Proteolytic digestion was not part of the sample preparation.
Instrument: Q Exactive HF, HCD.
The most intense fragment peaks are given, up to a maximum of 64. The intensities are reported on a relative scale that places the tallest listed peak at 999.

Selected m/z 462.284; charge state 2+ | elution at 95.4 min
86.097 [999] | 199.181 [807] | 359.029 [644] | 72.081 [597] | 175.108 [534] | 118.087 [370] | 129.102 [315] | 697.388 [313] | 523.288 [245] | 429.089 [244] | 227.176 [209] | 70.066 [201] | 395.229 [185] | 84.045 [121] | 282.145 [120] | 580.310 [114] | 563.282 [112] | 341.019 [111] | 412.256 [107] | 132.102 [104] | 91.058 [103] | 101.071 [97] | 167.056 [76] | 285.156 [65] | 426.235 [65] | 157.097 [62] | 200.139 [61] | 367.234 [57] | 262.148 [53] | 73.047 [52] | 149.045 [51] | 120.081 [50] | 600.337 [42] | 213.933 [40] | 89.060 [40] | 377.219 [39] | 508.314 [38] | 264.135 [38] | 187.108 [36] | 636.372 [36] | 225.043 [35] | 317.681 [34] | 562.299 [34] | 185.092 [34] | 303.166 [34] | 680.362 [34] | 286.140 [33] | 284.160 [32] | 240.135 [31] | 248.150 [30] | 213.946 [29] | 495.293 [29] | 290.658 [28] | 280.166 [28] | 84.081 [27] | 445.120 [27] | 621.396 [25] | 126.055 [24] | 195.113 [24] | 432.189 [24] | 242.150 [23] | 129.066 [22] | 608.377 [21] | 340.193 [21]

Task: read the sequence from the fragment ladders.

Charge 2+ and m/z 462.284 put the neutral mass of the precursor at 922.553 Da.

In the y series, reading runs from the C-terminus and begins at water plus a proton (19.018):
y1 118.087: +99.069 = V
y2 175.108: +57.021 = G
y3 303.166: +128.058 = Q
y(n) 600.337: +297.171 = residues left unassigned
y(n) 697.388: +97.051 = P
From the final y ion to the full peptide (MH+): 226.17 = maybe L/I + L/I

b series from the N-terminal end, starting value H+ (1.007):
b2 227.176: +226.169 = maybe L/I + L/I
b(n) 508.314: +281.138 = residues left unassigned
b(n) 621.396: +113.082 = L/I
What remains between the final b ion and the whole peptide (MH+, less water)? 284.15 = a mass that would fit Q + R

Across the two ladders, b 508.314 to the complement of y 600.337: 184.08 = a mass that would fit P + S

These singly charged ions give only part of the sequence: [226.169]P[184.08]LQGV. L = Leu or Ile.

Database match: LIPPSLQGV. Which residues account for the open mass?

226.169: LI, 226.168 by calculation
184.08: PS, 184.085 by calculation
Calculated mass 922.549 Da; observed 922.553 Da.

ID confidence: 99%
Peak annotations: 70.066 is imm. P, 72.081 is imm. V, 84.045 is imm. Q-17, 86.097 is imm. L/I, 101.071 is imm. Q, 118.087 is y1, 157.097 is y2-18, 175.108 is y2, 185.092 is int PS, 195.113 is int PP, 199.181 is a2, 227.176 is b2, 242.150 is int LQ, 264.135 is int PPS-18, 282.145 is int PPS, 285.156 is y3-18, 286.140 is y3-17, 303.166 is y3, 395.229 is int IPPS, 426.235 is int PSLQ, 508.314 is b5, 523.288 is int PPSLQ, 580.310 is int PPSLQG, 600.337 is y6, 621.396 is b6, 680.362 is y7-17, 697.388 is y7